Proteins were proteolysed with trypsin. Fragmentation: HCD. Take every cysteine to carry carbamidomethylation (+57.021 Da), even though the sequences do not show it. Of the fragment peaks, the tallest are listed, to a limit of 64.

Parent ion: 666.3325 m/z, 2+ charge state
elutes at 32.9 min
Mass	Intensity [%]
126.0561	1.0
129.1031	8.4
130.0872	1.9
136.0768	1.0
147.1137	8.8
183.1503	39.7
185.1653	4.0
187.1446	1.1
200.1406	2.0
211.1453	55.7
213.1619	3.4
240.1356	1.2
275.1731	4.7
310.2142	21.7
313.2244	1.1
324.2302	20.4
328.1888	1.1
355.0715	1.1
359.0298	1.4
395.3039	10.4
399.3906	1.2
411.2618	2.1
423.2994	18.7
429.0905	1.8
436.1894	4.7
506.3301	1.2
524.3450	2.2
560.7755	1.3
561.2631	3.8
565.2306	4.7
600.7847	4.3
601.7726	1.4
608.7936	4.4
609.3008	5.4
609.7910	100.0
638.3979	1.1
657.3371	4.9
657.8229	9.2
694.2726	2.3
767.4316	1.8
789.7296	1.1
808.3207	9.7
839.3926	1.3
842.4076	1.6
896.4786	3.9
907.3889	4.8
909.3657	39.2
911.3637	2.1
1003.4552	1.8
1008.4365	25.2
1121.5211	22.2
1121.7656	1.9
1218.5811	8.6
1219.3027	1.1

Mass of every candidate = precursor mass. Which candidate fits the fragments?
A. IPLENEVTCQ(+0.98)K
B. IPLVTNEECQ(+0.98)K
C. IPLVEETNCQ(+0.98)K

The peptide is IPLVTNEECQ(+0.98)K (B). Ion matches (b and y): 10 for A, 18 for B and 12 for C.

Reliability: near certain
Fragment annotation: 147.11 y1; 436.19 y3; 565.23 y4; 694.27 y5; 808.32 y6; 909.37 y7; 1008.44 y8; 1121.52 y9; 561.26 y9²⁺; 1218.58 y10; 609.79 y10²⁺; 211.15 b2; 324.23 b3; 423.30 b4; 524.35 b5; 638.40 b6; 767.43 b7; 896.48 b8; 129.10 y1-H2O; 130.09 y1-NH3; 600.78 y10-H2O²⁺; 506.33 b5-H2O; 183.15 a2; 395.30 a4; 657.82 prec-NH3²⁺; 185.17 int LV-CO; 213.16 int LV; 310.21 int PLV; 411.26 int PLVT